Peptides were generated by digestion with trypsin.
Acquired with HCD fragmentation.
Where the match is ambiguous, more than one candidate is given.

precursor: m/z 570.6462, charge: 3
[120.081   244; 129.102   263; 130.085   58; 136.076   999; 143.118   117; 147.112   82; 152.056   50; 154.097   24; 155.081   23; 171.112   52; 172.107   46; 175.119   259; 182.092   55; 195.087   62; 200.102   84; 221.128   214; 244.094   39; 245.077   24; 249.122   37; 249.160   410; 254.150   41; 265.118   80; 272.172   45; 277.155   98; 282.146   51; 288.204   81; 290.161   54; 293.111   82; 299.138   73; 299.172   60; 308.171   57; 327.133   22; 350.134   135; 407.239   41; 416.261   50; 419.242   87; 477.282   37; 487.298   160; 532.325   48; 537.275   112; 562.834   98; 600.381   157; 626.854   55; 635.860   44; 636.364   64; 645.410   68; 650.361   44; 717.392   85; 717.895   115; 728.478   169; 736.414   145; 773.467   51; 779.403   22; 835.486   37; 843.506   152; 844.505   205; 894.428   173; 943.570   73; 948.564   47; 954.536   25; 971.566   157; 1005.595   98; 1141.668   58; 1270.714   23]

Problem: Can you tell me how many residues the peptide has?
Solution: A total of 14 residues.

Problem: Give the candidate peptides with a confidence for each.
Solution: LYYEGLQDKLAQIR
Assignment confidence: firm

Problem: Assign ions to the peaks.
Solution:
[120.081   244 n/a; 129.102   263 n/a; 130.085   58 n/a; 136.076   999 imm(Y); 143.118   117 internal GL-CO; 147.112   82 n/a; 152.056   50 n/a; 154.097   24 n/a; 155.081   23 n/a; 171.112   52 internal GL; 172.107   46 internal AQ-CO; 175.119   259 y1; 182.092   55 n/a; 195.087   62 n/a; 200.102   84 internal AQ; 221.128   214 n/a; 244.094   39 internal QD; 245.077   24 n/a; 249.122   37 n/a; 249.160   410 a2; 254.150   41 n/a; 265.118   80 internal YE-CO; 272.172   45 n/a; 277.155   98 b2; 282.146   51 n/a; 288.204   81 y2; 290.161   54 n/a; 293.111   82 internal YE; 299.138   73 internal YY-CO; 299.172   60 internal GLQ; 308.171   57 n/a; 327.133   22 internal YY; 350.134   135 internal YEG; 407.239   41 n/a; 416.261   50 y3; 419.242   87 n/a; 477.282   37 y8-H2O++; 487.298   160 y4; 532.325   48 n/a; 537.275   112 n/a; 562.834   98 n/a; 600.381   157 y5; 626.854   55 y11-H2O++; 635.860   44 y11++; 636.364   64 y11++ iso1; 645.410   68 n/a; 650.361   44 n/a; 717.392   85 y12++; 717.895   115 y12++ iso1; 728.478   169 y6; 736.414   145 n/a; 773.467   51 n/a; 779.403   22 n/a; 835.486   37 n/a; 843.506   152 y7; 844.505   205 n/a; 894.428   173 n/a; 943.570   73 n/a; 948.564   47 n/a; 954.536   25 y8-NH3; 971.566   157 y8; 1005.595   98 n/a; 1141.668   58 y10; 1270.714   23 y11]

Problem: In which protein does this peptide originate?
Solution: Hepatocyte growth factor-regulated tyrosine kinase substrate (HGS, O14964), residues 465 to 478.

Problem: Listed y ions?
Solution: y1, y2, y3, y4, y5, y6, y7, y8, y10, y11 and y12.

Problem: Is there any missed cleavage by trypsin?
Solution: Number missed: 1, directly after K9.

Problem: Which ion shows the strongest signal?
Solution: m/z 136.076: imm(Y), the immonium ion of tyrosine.